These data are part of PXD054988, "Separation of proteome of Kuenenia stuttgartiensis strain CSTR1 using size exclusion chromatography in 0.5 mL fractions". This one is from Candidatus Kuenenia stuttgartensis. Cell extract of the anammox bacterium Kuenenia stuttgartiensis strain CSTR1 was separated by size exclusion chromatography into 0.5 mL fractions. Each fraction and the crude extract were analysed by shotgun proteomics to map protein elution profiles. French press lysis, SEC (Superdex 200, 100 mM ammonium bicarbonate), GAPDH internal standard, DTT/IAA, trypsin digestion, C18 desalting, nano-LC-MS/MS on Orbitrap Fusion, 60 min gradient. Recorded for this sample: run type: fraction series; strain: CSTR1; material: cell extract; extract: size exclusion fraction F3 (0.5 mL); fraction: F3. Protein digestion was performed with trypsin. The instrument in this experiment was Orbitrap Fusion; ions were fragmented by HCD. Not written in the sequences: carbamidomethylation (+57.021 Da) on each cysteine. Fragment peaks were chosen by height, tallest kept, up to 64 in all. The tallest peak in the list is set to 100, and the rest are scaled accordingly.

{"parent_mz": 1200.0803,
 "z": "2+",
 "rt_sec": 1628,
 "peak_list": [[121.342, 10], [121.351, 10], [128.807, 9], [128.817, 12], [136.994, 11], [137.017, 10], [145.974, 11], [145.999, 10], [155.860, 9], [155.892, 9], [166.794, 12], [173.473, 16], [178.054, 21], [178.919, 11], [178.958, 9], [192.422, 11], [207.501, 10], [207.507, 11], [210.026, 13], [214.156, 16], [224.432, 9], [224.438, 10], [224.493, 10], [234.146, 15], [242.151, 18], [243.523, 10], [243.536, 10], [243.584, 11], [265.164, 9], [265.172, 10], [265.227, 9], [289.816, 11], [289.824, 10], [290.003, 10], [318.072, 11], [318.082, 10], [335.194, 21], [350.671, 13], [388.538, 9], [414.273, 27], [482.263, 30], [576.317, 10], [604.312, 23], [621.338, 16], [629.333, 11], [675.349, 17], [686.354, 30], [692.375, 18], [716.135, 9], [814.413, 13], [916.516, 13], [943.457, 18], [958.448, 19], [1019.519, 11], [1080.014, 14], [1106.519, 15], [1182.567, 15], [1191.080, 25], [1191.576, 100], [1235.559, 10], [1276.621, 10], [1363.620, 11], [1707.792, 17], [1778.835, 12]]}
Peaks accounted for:
| m/z | ion |
|---|---|
| 234.146 | y2 |
| 335.194 | y3 |
| 482.263 | y4 |
| 629.333 | y5 |
| 686.354 | y6 |
| 814.413 | y7 |
| 943.457 | y8 |
| 1106.519 | y9 |
| 1235.559 | y10 |
| 1363.620 | y11 |
| 1707.792 | y15 |
| 1778.835 | y16 |
| 958.448 | y17^2 |
| 242.151 | b2 |
| 621.338 | b5 |
| 692.375 | b6 |
| 604.312 | b5-NH3 |
| 675.349 | b6-NH3 |
| 1019.519 | b10-NH3 |
| 1276.621 | b12-NH3 |
| 214.156 | a2 |
| 1191.080 | prec-H2O^2 |
| 1191.576 | prec-NH3^2 |
ID: QIIEHASSGIQEYEQGFFTSK
Confidence: 0.99
Not ruled out: none
Calculated mass: 2398.1441 Da
Precursor error: +0.8 ppm
Matched intensity: 51%
Bonds covered: 14 of 20
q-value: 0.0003
Observed mass: 2398.146 Da